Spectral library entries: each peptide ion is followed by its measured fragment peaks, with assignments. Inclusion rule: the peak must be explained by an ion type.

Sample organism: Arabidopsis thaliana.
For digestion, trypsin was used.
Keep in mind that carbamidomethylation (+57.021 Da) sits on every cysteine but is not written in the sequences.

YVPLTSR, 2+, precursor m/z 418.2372
158.093[2] "y1-NH3"
169.134[2] "int(VP-CO)"
175.119[6] "y1"
183.149[14] "int(PL-CO)"
197.131[1] "int(VP)"
211.144[5] "int(PL)"
235.144[43] "a2"
262.152[2] "y2"
263.140[4] "b2"
278.166[5] "y5-H2O++"
287.172[43] "y5++"
363.199[31] "y3"
458.274[2] "y4-H2O"
476.282[29] "y4"
555.324[3] "y5-H2O"
556.314[4] "b5-H2O"
573.336[100] "y5"
Estimated probability: 99%

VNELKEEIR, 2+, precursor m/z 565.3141
214.119[46] "b2"
288.206[61] "y2"
343.162[40] "b3"
546.285[65] "y4"
674.379[100] "y5"
787.463[69] "y6"
Estimated probability: 99%

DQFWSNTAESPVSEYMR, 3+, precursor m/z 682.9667
159.090[19] "immonium W"
169.134[14] "int(PV-CO)"
175.119[11] "y1"
197.128[8] "int(PV)"
244.093[45] "b2"
306.161[10] "y2"
391.162[22] "b3"
441.213[23] "y7++"
469.223[13] "y3"
598.269[7] "y4"
685.295[66] "y5"
784.365[31] "y6"
861.345[7] "b7-H2O"
881.419[100] "y7"
968.445[50] "y8"
1097.496[41] "y9"
Estimated probability: 99%

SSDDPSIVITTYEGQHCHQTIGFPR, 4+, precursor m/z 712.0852
147.077[21] "a2"
175.072[14] "b2"
185.092[11] "int(PS)"
272.087[10] "b3-H2O"
280.165[10] "int(PSI-H2O)"
298.176[14] "int(PSI)"
405.126[14] "b4"
476.261[19] "y4"
626.797[8] "y10++"
684.285[9] "b7-H2O"
690.395[14] "y6"
702.298[10] "b7"
719.342[39] "y12++"
783.864[23] "y13++"
818.458[14] "y7"
865.397[31] "y14++"
915.924[49] "y15++"
955.499[10] "y8"
966.441[100] "y16++"
1022.984[90] "y17++"
1072.522[81] "y18++"
1115.552[12] "y9"
Estimated probability: 99%

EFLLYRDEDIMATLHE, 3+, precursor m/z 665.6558
215.139[5] "int(TL)"
249.123[49] "a2"
259.107[7] "b2-H2O"
261.161[6] "int(FL)"
267.110[8] "y2-H2O"
277.118[21] "b2"
285.119[93] "y2"
372.194[26] "b3-H2O"
390.206[9] "b3"
398.202[8] "y3"
499.251[17] "y4"
570.292[41] "y5"
701.334[43] "y6"
746.842[45] "y12++"
803.380[35] "y13++"
859.924[49] "y14++"
1163.538[100] "b9-H2O"
1181.547[45] "b9"
1276.628[15] "b10-H2O"
Estimated probability: 99%